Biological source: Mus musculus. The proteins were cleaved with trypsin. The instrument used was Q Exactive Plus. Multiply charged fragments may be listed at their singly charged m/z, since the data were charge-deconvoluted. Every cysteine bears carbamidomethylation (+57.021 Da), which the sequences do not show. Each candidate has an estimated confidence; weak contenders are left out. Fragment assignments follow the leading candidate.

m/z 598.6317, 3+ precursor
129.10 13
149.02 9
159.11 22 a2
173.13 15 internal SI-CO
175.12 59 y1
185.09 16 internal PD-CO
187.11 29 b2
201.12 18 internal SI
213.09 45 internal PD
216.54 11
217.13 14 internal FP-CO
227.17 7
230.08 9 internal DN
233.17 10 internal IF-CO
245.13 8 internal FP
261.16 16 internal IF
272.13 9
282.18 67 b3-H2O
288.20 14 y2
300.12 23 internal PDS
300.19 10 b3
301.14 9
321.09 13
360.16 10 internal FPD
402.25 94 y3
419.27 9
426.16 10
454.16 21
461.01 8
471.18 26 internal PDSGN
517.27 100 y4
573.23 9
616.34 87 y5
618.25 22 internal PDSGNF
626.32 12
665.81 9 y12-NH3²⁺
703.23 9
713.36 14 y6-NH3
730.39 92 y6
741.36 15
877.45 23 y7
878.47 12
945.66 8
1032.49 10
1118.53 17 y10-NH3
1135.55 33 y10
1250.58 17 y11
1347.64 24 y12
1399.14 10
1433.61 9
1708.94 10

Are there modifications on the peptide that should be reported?
No, there is none to report.

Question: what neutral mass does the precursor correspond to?
The m/z less the proton mass (1.00728), all multiplied by 3, is 1792.873 Da.

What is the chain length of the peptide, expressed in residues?
16 residues.

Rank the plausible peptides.
  VSIFPDSGNFNVDNIR - high

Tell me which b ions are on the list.
b2 and b3.

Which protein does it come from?
T-complex protein 1 subunit theta (Cct8, P42932), residues 188 to 203.

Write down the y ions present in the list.
y1, y2, y3, y4, y5, y6, y7, y10, y11 and y12.

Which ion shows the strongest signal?
That's y4 at m/z 517.27, in other words the last 4 residues (DNIR), charge 1+.